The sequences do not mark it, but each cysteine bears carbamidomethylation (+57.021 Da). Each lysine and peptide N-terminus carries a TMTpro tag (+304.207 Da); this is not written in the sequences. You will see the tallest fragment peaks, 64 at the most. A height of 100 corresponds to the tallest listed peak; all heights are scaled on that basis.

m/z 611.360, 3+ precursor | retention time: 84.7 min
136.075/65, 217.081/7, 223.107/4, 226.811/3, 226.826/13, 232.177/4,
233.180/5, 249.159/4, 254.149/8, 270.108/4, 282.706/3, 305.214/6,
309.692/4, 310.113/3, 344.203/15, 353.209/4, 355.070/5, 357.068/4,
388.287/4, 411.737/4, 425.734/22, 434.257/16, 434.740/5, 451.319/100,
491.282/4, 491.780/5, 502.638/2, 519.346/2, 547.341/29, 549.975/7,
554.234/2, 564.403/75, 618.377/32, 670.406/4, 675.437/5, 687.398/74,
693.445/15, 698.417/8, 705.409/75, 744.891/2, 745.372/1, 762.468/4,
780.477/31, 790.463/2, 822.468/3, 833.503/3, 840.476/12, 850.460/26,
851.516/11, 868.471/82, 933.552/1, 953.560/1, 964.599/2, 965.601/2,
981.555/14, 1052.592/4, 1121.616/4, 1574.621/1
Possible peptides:
- EIASYLASELK (99%)
Modified residues: only the fixed ones
Calculated mass: 1831.0588 Da
Matched intensity: 82%
Bonds covered: 10 of 10
Observed mass: 1831.058 Da
Stretches of unproven order: none
Peak annotations:
- 451.319: y1
- 868.471: b5
- 705.409: b4
- 564.403: y2
- 687.398: b4-18
- 136.075: imm. Y
- 618.377: b3
- 780.477: y4
- 547.341: b2
- 850.460: b5-18
- 434.257: b1
- 693.445: y3
- 981.555: b6
- 840.476: a5
- 851.516: y5
- 217.081: internal-SE
- 305.214: tag ion
- 675.437: y3-18
- 762.468: y4-18
- 1121.616: b8-18
- 1052.592: b7
- 833.503: y5-18
- 282.706: y2^2
- 519.346: a2
- 965.601: y6 13C
- 964.599: y6
- 953.560: a6

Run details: The proteins were cleaved with trypsin. The instrument in this experiment was Orbitrap Fusion Lumos.